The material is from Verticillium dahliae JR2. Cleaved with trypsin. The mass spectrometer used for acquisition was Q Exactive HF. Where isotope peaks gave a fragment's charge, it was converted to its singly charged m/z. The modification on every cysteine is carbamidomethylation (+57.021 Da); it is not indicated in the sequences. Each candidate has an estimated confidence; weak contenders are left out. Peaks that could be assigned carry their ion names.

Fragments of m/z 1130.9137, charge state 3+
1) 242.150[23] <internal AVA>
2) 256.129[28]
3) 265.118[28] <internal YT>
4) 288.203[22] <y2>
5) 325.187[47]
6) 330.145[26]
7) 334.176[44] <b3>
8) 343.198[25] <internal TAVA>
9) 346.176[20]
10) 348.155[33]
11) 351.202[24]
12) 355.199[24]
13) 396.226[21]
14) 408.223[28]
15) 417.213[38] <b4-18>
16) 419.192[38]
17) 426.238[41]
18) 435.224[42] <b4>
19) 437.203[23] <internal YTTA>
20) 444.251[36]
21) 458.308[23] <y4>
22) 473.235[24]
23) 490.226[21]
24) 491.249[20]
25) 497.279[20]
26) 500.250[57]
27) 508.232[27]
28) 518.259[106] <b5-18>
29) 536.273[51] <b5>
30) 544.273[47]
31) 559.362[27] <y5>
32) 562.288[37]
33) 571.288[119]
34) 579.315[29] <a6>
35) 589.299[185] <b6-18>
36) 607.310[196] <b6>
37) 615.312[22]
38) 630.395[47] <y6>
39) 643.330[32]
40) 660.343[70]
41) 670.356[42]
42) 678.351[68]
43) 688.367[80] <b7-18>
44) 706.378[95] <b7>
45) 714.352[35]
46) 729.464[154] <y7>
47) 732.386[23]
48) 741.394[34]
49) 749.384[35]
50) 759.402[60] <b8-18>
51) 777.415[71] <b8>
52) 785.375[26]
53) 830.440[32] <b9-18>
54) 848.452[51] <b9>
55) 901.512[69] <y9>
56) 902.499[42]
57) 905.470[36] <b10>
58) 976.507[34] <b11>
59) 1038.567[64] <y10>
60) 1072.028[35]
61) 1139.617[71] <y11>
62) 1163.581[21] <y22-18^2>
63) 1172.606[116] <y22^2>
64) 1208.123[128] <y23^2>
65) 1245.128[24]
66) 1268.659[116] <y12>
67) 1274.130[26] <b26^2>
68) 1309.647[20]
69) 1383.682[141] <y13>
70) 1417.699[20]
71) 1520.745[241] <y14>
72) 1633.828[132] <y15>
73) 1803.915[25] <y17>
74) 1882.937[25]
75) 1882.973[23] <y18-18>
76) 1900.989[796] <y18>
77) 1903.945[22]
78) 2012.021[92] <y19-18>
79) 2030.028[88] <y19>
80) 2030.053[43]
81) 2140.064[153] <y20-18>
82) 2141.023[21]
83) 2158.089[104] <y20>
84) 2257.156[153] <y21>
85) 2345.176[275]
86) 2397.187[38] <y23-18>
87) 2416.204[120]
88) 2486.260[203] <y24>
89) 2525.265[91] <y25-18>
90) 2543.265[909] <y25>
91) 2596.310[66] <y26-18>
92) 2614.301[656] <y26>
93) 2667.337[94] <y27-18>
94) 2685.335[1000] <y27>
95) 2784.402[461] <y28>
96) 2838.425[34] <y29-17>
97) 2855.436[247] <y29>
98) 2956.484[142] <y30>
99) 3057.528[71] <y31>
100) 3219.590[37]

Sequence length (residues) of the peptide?
It contains 34 residues.

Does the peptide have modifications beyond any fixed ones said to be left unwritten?
Modifications to report: none.

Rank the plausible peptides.
AVYTTAVAAGAASVQEPGLLHDETHGDVATAVIR [confident]

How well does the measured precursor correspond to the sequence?
Expected m/z 1130.9145; deviation -0.7 ppm.

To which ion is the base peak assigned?
The signal at m/z 2685.335 is annotated y27: the last 27 residues (AAGAASVQEPGLLHDETHGDVATAVIR), charge 1+.